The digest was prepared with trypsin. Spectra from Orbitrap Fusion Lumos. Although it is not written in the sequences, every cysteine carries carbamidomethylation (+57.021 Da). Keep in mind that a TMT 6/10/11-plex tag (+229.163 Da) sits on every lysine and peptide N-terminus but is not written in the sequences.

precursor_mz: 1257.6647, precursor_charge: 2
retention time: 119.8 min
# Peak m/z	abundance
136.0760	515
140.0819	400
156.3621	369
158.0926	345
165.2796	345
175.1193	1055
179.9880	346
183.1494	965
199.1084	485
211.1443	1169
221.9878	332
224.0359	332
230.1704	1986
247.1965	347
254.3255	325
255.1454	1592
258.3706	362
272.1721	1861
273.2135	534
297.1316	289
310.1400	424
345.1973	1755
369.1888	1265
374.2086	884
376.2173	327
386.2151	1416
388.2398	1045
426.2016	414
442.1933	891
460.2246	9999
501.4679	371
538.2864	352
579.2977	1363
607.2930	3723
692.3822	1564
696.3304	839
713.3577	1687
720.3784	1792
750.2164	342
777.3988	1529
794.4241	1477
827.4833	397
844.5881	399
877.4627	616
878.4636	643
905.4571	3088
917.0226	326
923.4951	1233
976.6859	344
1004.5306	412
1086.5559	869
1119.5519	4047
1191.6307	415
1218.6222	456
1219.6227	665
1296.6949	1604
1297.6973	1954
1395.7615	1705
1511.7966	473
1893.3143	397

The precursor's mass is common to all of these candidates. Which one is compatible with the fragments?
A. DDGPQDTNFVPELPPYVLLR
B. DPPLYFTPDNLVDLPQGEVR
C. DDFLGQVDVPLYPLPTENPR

Candidate C, DDFLGQVDVPLYPLPTENPR.

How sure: near certain, 99%
Marked peaks:
175.1193	y1
272.1721	y2
386.2151	y3
713.3577	y6
923.4951	y8
1086.5559	y9
1296.6949	y11
1395.7615	y12
345.1973	b1
460.2246	b2
607.2930	b3
720.3784	b4
777.3988	b5
905.4571	b6
1004.5306	b7
1119.5519	b8
1218.6222	b9
158.0926	y1-NH3
255.1454	y2-NH3
369.1888	y3-NH3
696.3304	y6-NH3
579.2977	a3
692.3822	a4
877.4627	a6
183.1494	int PL-CO
199.1084	int PT
211.1443	int PL
374.2086	int PLY
442.1933	int PTEN
538.2864	int PLPTE
136.0760	imm(Y)
230.1704	intact tag
878.4636	a6 13C
1219.6227	b9 13C
1297.6973	y11 13C